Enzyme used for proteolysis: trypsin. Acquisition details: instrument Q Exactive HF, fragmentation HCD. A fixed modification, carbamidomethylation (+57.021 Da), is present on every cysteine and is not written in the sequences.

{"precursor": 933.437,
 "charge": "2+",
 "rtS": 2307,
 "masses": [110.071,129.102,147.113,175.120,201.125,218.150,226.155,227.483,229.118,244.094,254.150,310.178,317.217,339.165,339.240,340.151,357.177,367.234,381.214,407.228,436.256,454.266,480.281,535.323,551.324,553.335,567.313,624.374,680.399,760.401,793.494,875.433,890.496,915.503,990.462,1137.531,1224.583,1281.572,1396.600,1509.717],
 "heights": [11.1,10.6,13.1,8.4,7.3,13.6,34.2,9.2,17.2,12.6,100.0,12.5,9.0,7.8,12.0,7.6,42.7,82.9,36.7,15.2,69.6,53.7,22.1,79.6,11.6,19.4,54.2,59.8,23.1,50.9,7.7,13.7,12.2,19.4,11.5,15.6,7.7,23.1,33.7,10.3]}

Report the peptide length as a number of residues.
Its length is 17 residues.

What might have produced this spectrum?
LDQLDGSFDDPNTMVAK
Probability correct: 99%

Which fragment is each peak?
m/z 129.10: y1-H2O
m/z 147.11: y1
m/z 201.13: a2
m/z 218.15: y2
m/z 229.12: b2
m/z 317.22: y3
m/z 339.17: b3-H2O
m/z 340.15: b3-NH3
m/z 357.18: b3
m/z 760.40: y7
m/z 875.43: y8
m/z 990.46: y9
m/z 1137.53: y10
m/z 1281.57: y12
m/z 1396.60: y13
m/z 1509.72: y14

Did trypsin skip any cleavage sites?
No.

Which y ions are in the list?
y1, y2, y3, y7, y8, y9, y10, y12, y13 and y14.

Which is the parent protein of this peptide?
Hook microtubule tethering protein 1 (HOOK1, E1BAT1), residues 229 to 245.